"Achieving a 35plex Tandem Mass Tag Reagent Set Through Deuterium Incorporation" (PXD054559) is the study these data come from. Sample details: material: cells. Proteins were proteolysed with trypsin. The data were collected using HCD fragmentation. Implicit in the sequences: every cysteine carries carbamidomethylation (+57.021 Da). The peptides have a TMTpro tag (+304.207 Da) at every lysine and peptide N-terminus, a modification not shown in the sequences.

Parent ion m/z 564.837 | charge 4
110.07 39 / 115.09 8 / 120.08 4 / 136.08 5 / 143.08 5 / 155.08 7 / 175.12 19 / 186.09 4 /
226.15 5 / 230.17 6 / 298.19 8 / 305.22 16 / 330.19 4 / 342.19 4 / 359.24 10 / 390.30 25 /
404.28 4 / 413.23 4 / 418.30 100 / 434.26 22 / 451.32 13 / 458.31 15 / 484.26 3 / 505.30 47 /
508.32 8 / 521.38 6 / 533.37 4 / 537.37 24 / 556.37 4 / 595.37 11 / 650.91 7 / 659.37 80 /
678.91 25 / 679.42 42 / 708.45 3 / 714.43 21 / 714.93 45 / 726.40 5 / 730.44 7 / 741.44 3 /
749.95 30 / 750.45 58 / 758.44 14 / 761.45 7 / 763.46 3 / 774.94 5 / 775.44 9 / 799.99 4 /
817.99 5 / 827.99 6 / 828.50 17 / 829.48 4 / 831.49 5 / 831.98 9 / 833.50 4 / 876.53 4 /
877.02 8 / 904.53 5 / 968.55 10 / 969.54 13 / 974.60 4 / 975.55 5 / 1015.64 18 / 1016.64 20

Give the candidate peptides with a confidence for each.
EAPGVAAGGARPPLLHVAIR, 99%

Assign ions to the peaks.
110.07 (H immonium); 115.09 (internal AA-28); 143.08 (internal AA); 155.08 (internal PG); 175.12 (y1); 186.09 (internal AGG); 298.19 (y5^2); 305.22 (whole tag); 342.19 (internal GGAR); 359.24 (y3); 434.26 (b1); 458.31 (y4); 505.30 (b2); 508.32 (y9^2); 595.37 (y5); 659.37 (b4); 678.91 (y13^2); 679.42 (y13^2+i); 708.45 (y6); 714.43 (y14^2); 730.44 (a5); 741.44 (y15-17^2); 749.95 (y15^2); 758.44 (b5); 774.94 (b14^2); 827.99 (y17^2); 831.49 (b15^2); 876.53 (y18^2); 877.02 (y18^2+i); 1015.64 (y9); 1016.64 (y9+i)

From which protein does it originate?
Leucine-zipper-like transcriptional regulator 1 (LZTR1, Q8N653), residues 495 to 514.

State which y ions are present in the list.
y1, y3, y4, y5, y6, y9, y13, y14, y15, y17 and y18.

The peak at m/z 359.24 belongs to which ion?
Ion: y3. m/z: 359.24. Corresponds to the last 3 residues (AIR), charge 1+.